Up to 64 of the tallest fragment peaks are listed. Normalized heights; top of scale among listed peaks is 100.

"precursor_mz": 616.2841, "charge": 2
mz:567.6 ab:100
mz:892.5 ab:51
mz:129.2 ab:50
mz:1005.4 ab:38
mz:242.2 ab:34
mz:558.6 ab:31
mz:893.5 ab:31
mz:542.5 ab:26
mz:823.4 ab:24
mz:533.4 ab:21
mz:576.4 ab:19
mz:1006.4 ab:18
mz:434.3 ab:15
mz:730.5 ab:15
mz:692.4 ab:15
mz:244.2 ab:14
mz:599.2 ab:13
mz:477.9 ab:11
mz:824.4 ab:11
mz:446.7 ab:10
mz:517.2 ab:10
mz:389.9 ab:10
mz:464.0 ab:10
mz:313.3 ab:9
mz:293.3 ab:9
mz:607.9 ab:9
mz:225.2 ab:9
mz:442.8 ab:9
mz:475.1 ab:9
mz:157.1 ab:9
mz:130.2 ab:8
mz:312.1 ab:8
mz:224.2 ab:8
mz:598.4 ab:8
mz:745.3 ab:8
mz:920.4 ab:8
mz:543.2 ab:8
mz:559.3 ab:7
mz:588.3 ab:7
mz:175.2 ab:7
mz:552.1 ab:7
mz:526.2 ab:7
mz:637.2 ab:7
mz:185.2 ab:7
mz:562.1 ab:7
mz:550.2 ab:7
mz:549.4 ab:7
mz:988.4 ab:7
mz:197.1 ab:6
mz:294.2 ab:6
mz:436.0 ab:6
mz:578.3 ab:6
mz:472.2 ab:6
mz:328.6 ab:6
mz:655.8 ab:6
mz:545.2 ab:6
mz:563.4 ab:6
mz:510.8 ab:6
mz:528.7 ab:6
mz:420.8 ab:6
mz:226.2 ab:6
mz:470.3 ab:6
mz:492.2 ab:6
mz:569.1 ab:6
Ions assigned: 157.1 (y1-H2O); 175.2 (y1); 224.2 (b2-H2O); 225.2 (b2-NH3); 242.2 (b2); 446.7 (y8-H3PO4++); 567.6 (precursor-H3PO4++); 588.3 (y5-NH3); 599.2 (a5); 692.4 (y6); 823.4 (y7); 892.5 (y8-H3PO4); 893.5 (y8-H3PO4 13C); 1005.4 (y9-H3PO4); 1006.4 (y9-H3PO4 13C)
Peptide call: KLS(ph)MSNTTNR - probable
Chemical formula: C45H83N16O20PS
Calculated monoisotopic mass: 1230.5428 Da
Share of listed intensity explained: 43%
Cleavages seen: 4 of 9
Source protein: Serine/threonine-protein kinase RIM15 (RIM15, P43565)
Precursor neutral mass: 1230.554 Da

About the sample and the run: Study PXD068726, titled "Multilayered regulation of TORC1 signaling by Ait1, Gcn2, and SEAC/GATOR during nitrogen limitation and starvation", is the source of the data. The sample originates from Saccharomyces cerevisiae. For digestion, trypsin was used. The spectra were recorded on Orbitrap Fusion Lumos. Fragment tolerance: 0.5 m/z.